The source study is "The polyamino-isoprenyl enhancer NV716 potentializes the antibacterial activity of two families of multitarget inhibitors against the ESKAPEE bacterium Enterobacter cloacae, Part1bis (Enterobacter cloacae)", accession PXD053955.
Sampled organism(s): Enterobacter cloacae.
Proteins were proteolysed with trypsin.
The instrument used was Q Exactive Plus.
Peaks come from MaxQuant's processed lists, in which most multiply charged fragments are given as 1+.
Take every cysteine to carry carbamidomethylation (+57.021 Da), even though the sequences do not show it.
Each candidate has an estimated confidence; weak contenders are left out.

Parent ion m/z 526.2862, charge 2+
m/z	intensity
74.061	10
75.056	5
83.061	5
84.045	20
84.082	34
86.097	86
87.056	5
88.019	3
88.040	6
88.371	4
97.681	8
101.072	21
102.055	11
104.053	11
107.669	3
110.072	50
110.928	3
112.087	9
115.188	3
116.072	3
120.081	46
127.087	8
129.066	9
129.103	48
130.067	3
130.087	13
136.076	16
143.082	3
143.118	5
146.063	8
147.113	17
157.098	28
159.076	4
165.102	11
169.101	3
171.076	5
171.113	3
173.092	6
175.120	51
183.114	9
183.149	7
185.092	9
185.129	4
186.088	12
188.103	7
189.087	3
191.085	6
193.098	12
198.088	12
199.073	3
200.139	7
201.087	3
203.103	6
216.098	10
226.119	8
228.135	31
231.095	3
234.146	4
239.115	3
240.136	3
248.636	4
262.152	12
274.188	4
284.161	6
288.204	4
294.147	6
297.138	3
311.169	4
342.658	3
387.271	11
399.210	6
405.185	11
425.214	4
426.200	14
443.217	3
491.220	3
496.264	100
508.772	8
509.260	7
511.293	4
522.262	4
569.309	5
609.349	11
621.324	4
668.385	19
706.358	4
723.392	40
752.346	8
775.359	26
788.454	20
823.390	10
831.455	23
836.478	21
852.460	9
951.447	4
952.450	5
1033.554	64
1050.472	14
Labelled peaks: Q-NH3 immonium 84.045, L/I immonium 86.097, N immonium 87.056, a_1 101.072, H immonium 110.072, R-NH3 immonium 112.087, y_1 175.120, a_2 188.103, b_2-H2O 198.088, b_2-NH3 199.073, b_2 216.098, y_4++ 248.636, b_3-H2O 311.169, y_3 399.210, b_4-H2O 425.214, b_4-NH3 426.200, y_4 496.264, y_5 609.349, y_6-NH3 706.358, y_6 723.392, y_7 836.478
Leading candidate: QSINLPSHR
Posterior probability: 0.99
Modified residues: none
Elemental formula: C44H74N16O14
Matched intensity: 38%
Bond coverage: 6 of 8
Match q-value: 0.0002
Protein: Membrane protein insertase YidC (yidC, A0A427KH06)
Protein's organism: Enterobacter cloacae
Precursor neutral mass: 1050.558 Da
Residues whose order the peaks leave open: Q1-S2, S7-H8